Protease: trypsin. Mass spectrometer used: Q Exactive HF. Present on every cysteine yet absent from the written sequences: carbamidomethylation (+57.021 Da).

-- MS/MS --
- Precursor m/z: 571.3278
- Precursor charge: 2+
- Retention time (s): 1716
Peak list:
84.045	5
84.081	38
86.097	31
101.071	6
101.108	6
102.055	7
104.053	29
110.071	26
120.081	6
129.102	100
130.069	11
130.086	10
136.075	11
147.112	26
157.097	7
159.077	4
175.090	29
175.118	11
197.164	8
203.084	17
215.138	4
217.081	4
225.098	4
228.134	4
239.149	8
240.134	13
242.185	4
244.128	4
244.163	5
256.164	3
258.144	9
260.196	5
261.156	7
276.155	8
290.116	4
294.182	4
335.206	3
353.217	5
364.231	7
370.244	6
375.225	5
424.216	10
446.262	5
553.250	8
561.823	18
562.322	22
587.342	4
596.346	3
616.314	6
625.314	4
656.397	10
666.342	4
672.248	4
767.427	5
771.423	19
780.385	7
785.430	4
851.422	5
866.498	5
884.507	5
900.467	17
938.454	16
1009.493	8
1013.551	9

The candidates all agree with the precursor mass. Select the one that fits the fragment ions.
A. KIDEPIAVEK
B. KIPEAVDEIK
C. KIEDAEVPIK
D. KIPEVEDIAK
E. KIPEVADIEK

Answer: A

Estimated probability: 99%
Labelled peaks:
mz,ion
147.112,y1
276.155,y2
375.225,y3
446.262,y4
656.397,y6
900.467,y8
1013.551,y9
242.185,b2
767.427,b7
866.498,b8
129.102,y1-H2O
130.086,y1-NH3
258.144,y2-H2O
101.108,a1
562.322,parent-H2O^2
84.045,E-H2O immonium
84.081,K-NH3 immonium
86.097,L/I immonium
102.055,E immonium